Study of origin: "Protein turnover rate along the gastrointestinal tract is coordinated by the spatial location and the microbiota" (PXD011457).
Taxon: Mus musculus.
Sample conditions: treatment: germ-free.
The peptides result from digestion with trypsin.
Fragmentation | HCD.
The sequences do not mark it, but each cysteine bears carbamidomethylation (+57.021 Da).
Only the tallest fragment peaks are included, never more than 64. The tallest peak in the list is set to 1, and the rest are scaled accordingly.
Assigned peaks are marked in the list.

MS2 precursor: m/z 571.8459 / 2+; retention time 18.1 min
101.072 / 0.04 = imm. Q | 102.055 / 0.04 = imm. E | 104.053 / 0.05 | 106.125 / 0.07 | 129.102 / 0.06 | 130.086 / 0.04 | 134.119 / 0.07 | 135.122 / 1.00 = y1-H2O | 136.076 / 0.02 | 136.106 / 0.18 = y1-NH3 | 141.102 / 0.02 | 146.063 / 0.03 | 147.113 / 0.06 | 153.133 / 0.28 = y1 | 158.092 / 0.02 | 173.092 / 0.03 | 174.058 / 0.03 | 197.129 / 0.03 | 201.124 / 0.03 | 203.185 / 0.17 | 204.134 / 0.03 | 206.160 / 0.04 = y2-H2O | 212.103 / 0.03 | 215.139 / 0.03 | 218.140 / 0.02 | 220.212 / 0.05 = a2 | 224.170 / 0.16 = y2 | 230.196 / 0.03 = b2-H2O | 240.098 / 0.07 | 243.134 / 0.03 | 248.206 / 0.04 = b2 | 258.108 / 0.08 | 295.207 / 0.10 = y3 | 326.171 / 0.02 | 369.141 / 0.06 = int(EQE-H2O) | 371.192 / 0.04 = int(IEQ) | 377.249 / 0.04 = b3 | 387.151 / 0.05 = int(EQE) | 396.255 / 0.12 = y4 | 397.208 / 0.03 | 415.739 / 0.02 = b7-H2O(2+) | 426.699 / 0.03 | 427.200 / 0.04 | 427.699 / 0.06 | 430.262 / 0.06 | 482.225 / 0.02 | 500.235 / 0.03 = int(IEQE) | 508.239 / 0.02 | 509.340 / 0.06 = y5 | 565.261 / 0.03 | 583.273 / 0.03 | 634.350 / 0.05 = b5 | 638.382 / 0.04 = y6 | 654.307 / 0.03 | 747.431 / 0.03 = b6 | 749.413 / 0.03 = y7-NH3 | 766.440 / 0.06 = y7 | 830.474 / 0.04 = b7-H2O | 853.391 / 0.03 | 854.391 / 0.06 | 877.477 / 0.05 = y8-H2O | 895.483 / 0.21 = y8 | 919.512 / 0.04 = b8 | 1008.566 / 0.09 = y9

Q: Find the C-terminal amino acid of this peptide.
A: Lysine (K).

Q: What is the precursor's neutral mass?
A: 1141.677 Da, where the mass equals 2 times (m/z − 1.00728).

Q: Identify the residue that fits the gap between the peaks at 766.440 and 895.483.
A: The gap is 129.043, which matches glutamate (E), residue mass 129.043.

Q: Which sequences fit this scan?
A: K[Label:13C(6)]IEQELTAAK[Label:13C(6)]
Match probability: 99%

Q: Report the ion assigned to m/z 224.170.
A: The annotation at m/z 224.170 is y2, which stands for the last 2 residues (AK), charge 1+.

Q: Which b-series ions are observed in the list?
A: b2, b3, b5, b6 and b8.

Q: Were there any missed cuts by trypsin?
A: None were missed.